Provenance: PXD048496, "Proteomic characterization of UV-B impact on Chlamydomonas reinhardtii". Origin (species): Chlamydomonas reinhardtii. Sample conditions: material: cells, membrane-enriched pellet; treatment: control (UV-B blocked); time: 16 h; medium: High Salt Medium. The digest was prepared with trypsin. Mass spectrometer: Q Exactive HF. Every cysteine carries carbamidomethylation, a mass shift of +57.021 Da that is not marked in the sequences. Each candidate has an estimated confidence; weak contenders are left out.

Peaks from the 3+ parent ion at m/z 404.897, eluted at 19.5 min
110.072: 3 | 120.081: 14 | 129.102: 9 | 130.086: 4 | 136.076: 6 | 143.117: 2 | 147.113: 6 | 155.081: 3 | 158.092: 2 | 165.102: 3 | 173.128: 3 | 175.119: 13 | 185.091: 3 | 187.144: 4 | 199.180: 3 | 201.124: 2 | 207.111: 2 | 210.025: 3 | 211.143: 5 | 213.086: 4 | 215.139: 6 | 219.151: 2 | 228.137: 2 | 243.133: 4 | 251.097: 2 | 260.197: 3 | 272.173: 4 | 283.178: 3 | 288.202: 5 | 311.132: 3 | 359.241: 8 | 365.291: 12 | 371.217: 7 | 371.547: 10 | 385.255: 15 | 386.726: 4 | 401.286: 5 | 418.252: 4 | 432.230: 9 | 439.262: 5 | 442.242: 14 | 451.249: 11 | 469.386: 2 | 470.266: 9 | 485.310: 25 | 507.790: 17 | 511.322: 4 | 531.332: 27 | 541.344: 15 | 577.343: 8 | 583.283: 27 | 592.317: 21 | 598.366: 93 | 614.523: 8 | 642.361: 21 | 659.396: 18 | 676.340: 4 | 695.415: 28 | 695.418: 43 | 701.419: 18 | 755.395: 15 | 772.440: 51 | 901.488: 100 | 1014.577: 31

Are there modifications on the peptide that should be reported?
None to report.

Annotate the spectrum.
y1 (147.113); y4 (432.230); y6 (701.419); y7 (772.440); y7 2+ (386.726); y8 (901.488); y8 2+ (451.249); y9 (1014.577); y9 2+ (507.790); y10 3+ (371.217); y1-H2O (129.102); y1-NH3 (130.086); y8-H2O 2+ (442.242)

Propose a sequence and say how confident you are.
TPLEALRPGMK
Est. probability: 99%